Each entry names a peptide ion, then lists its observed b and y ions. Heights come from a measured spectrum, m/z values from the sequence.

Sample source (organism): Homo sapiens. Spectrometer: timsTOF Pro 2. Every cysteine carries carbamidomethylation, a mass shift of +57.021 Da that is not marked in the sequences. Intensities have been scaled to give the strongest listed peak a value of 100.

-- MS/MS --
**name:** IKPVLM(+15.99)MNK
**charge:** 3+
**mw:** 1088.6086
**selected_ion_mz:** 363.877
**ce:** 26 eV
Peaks
392.196;66 <y3>|424.722;71 <y7++>|438.307;55 <b4>|539.232;100 <y4>|
551.392;53 <b5>|652.316;60 <y5>|751.384;78 <y6>|848.437;97 <y7>

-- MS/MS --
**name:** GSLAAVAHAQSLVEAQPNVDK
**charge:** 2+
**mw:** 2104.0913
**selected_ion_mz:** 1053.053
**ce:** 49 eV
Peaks
400.219;19 <b5>|475.251;49 <y4>|570.325;95 <b7>|572.304;100 <y5>|
700.362;53 <y6>|707.383;67 <b8>|771.400;52 <y7>|778.421;46 <b9>|
900.442;33 <y8>|906.479;57 <b10>|993.511;51 <b11>|999.511;7 <y9>|
1106.595;24 <b12>|1205.664;40 <b13>|1398.722;24 <y13>|1535.781;38 <y14>

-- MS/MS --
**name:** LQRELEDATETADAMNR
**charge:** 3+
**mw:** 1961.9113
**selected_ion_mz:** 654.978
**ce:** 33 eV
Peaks
442.727;100 <b7++>|593.291;81 <b10++>|606.266;59 <y5>|677.304;63 <y6>|
778.351;22 <y7>|884.447;9 <b7>|894.907;79 <b16++>|907.394;70 <y8>|
1056.532;32 <b9>|1185.575;46 <b10>

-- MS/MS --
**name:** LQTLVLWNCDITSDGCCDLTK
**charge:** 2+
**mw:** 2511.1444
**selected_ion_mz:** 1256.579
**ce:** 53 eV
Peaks
361.245;34 <y3>|456.282;52 <b4>|555.350;58 <b5>|636.302;52 <y5>|
668.434;100 <b6>|796.333;46 <y6>|853.354;37 <y7>|854.513;27 <b7>|
968.381;17 <y8>|968.556;53 <b8>|1055.413;34 <y9>|1128.587;33 <b9>|
1156.461;58 <y10>|1243.614;36 <b10>|1269.545;50 <y11>|1356.698;33 <b11>|
1457.746;44 <b12>

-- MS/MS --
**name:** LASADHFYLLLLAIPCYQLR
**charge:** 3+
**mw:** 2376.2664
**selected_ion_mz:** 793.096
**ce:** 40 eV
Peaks
416.262;7 <y3>|418.708;16 <y6++>|475.250;9 <y7++>|509.753;9 <b9++>|
510.768;7 <y8++>|566.295;9 <b10++>|567.310;5 <y9++>|579.325;6 <y4>|
595.283;5 <b6>|622.837;18 <b11++>|623.852;8 <y10++>|679.379;7 <b12++>|
680.394;5 <y11++>|714.898;5 <b13++>|739.356;10 <y5>|742.352;5 <b7>|
836.408;100 <y6>|905.415;12 <b8>|949.492;11 <y7>|1018.499;17 <b9>|
1020.530;13 <y8>|1131.583;17 <b10>|1132.599;12 <y19++>|1133.614;4 <y9>|
1244.667;10 <b11>|1246.698;5 <y10>|1357.751;4 <b12>|1359.782;5 <y11>|
1428.789;2 <b13>

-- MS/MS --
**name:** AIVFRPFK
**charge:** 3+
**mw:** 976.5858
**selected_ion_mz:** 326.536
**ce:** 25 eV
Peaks
391.234;67 <y3>|397.240;77 <y6++>|547.335;63 <y4>|694.404;68 <y5>|
793.472;100 <y6>

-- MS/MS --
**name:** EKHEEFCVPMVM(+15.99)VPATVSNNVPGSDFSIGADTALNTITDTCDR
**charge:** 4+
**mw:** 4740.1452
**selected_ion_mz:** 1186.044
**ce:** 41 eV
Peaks
450.177;41 <y3>|551.224;81 <y4>|666.251;61 <y5>|690.825;100 <y12++>|
748.338;71 <y13++>|767.299;34 <y6>|816.865;81 <b13++>|880.383;66 <y7>|
981.431;67 <y8>|1044.484;29 <b18++>|1059.456;39 <b8>|1095.474;34 <y9>|
1164.026;59 <y22++>|1208.558;60 <y10>|1287.550;17 <b10>|1623.728;42 <y15>

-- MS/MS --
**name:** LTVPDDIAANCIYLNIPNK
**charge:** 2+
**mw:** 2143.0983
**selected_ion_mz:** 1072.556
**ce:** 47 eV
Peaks
261.156;39 <y2>|314.207;59 <b3>|358.208;81 <y3>|471.293;79 <y4>|
526.287;67 <b5>|585.336;5 <y5>|641.314;34 <b6>|698.420;40 <y6>|
754.398;24 <b7>|825.435;31 <b8>|861.483;100 <y7>|896.472;44 <b9>|
974.567;22 <y8>|1010.515;33 <b10>|1134.598;28 <y9>|1248.641;28 <y10>|
1283.630;26 <b12>|1319.678;52 <y11>|1390.715;37 <y12>|1446.693;24 <b13>|
1618.826;11 <y14>|1673.820;18 <b15>

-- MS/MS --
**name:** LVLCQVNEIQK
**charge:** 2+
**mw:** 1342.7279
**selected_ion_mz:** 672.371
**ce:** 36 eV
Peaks
213.160;49 <b2>|275.171;57 <y2>|326.244;25 <b3>|388.255;59 <y3>|
486.274;46 <b4>|517.298;16 <y4>|614.333;27 <b5>|631.341;60 <y5>|
713.401;37 <b6>|730.409;69 <y6>|827.444;31 <b7>|858.468;100 <y7>|
956.487;30 <b8>|1018.499;41 <y8>|1131.583;23 <y9>

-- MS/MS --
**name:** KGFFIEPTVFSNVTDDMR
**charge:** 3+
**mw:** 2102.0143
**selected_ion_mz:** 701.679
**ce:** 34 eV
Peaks
306.159;20 <y2>|361.697;51 <b6++>|421.186;29 <y3>|425.690;40 <y7++>|
460.747;41 <b8++>|469.206;45 <y8++>|480.261;26 <b4>|510.282;51 <b9++>|
536.213;23 <y4>|542.740;44 <y9++>|583.816;28 <b10++>|592.274;23 <y10++>|
593.345;49 <b5>|627.332;33 <b11++>|637.261;73 <y5>|684.353;41 <b12++>|
691.324;36 <y12++>|722.387;27 <b6>|733.888;37 <b13++>|736.329;34 <y6>|
819.440;19 <b7>|850.372;100 <y7>|920.488;27 <b8>|937.404;69 <y8>|
964.959;43 <b17++>|1019.556;88 <b9>|1084.473;60 <y9>|1166.625;44 <b10>|
1183.541;26 <y10>|1253.656;16 <b11>|1284.589;14 <y11>|1367.699;11 <b12>|
1466.768;9 <b13>